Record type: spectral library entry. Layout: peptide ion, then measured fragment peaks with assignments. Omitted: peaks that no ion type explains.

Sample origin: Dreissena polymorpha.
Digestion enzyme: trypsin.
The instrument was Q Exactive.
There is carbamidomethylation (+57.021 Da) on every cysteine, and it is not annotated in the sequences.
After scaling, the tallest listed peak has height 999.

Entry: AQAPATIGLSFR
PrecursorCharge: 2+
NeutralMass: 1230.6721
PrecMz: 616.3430
moz: [86.097,120.081,141.102,169.097,172.107,175.119,183.076,200.103,240.133,252.134,270.144,271.140,409.216,472.271,481.274,579.325,692.410,793.458,864.490,944.524,961.547,1032.585]
RelativeIntensity: [494,366,133,176,52,155,256,917,94,73,100,216,63,80,86,289,177,300,176,50,999,399]
ann: ["L/I immonium","F immonium","AP-28 internal","AP internal","a2","y1","b2-17","b2","APA internal","PAT-18 internal","PAT internal","b3","y3","y9-18^2","y9^2","y5","y6","y7","y8","y9-17","y9","y10"]
Match probability: 99%